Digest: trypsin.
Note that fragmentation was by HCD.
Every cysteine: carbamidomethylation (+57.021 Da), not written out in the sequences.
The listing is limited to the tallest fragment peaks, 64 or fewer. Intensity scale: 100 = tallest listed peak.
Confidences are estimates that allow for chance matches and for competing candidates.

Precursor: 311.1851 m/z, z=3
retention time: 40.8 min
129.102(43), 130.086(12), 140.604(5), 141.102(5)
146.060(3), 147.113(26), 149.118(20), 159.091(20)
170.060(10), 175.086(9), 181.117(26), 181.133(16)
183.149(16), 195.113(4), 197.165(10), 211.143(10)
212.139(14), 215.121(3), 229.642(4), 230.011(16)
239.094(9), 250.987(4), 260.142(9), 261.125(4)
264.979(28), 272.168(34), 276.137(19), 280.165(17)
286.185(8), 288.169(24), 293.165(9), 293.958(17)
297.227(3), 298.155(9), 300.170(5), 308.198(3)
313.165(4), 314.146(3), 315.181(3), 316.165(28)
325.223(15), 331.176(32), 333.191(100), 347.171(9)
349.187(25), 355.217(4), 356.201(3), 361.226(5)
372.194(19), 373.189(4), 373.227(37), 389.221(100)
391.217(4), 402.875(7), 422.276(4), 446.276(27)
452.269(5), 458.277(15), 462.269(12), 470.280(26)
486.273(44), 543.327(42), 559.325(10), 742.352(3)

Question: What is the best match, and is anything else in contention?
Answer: KM[Oxidation]IPIWK
Match confidence: 98%

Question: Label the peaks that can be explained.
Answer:
y1 147.11
y2 333.19
y3 446.28
y4 543.33
y4++ 272.17
b2 276.14
b3 389.22
b3++ 195.11
b4 486.27
y1-H2O 129.10
y1-NH3 130.09
y2-H2O 315.18
y2-NH3 316.17
b2-CH4SO 212.14
b3-CH4SO 325.22
b3-NH3 372.19
b4-CH4SO 422.28
a3 361.23
a4 458.28
internal IP-CO 183.15
internal IP 211.14
internal M[Oxidation]I 261.13
internal IW 300.17
imm(W) 159.09

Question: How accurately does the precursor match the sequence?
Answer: The calculated m/z equals 311.1860; accordingly, the error equals -2.8 ppm.